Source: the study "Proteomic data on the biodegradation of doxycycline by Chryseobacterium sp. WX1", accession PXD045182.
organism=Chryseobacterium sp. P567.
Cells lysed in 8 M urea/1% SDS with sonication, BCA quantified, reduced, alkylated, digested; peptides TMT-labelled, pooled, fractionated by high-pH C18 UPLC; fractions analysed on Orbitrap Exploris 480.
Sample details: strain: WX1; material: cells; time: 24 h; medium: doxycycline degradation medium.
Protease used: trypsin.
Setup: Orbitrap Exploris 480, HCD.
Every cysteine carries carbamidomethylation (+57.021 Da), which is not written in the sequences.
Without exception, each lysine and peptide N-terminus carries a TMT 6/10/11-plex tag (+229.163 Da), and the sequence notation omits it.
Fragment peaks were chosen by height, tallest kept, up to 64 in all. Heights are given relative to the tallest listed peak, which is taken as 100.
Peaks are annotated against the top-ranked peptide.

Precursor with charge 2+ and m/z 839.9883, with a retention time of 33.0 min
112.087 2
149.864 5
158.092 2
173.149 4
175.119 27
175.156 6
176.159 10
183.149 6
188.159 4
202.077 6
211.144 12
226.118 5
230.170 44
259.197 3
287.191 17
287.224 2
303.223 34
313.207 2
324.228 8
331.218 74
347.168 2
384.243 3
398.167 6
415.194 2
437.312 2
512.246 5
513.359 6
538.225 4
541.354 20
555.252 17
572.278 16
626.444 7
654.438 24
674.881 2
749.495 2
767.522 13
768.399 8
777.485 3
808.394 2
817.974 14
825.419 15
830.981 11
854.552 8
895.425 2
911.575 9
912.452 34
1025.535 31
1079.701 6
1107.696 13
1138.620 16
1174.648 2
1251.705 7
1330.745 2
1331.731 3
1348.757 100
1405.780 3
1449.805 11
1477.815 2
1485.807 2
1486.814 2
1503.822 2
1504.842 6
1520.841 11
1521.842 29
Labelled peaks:
R-17 immonium 112.087
y1-17 158.092
y1 175.119
int(PL-28) 183.149
int(PL) 211.144
int(PQ) 226.118
whole tag 230.170
a1 303.223
int(PLI) 324.228
b1 331.218
y3 347.168
int(PQGD) 398.167
int(PLII) 437.312
a3 513.359
b3 541.354
y5-17 555.252
y5 572.278
a4 626.444
b4 654.438
y13^2 674.881
b5 767.522
y7 768.399
y8-17 808.394
y8 825.419
precursor-18^2 830.981
b6 854.552
y9-17 895.425
b7 911.575
y9 912.452
y10 1025.535
a9 1079.701
b9 1107.696
y11 1138.620
y12 1251.705
y13-18 1330.745
y13-17 1331.731
y13 1348.757
b13 1504.842
Sequence: TPLIISGPVPQGDR
Reliability: 0.99
Mods: only the fixed ones
Monoisotopic mass: 1677.9617 Da
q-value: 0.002
Observed mass: 1677.962 Da
Stretches of unproven order: P8-V9, P10-Q11, G12-D13